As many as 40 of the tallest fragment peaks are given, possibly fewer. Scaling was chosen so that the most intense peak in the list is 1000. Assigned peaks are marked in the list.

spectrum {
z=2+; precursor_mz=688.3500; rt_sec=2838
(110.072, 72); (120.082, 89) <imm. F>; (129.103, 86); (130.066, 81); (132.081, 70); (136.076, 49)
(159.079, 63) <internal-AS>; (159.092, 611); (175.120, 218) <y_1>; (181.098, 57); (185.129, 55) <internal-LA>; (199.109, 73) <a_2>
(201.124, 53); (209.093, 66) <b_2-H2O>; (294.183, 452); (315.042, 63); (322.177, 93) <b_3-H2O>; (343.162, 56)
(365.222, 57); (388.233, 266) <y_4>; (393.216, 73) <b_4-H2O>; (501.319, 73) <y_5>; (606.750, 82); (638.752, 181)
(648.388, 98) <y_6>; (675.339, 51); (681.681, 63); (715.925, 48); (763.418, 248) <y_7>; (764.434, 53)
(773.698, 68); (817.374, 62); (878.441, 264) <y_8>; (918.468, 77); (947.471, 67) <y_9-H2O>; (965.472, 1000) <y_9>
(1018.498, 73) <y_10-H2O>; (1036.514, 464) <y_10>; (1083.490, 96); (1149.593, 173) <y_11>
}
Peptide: EPLASN[Deamidated]DFLGGVR
Match confidence: confident
Competing matches: none in contention
Elemental formula: C60H94N16O21
Monoisotopic mass: 1374.6779 Da
Intensity explained: 58%
Backbone bonds with an ion: 9 of 12
Organism: Homo sapiens
Neutral mass: 1374.685 Da
Residues the ladder does not order: E1-P2, G10-V12

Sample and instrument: The sample material stems from Homo sapiens. Proteolysis was carried out with trypsin. Fragmentation: HCD.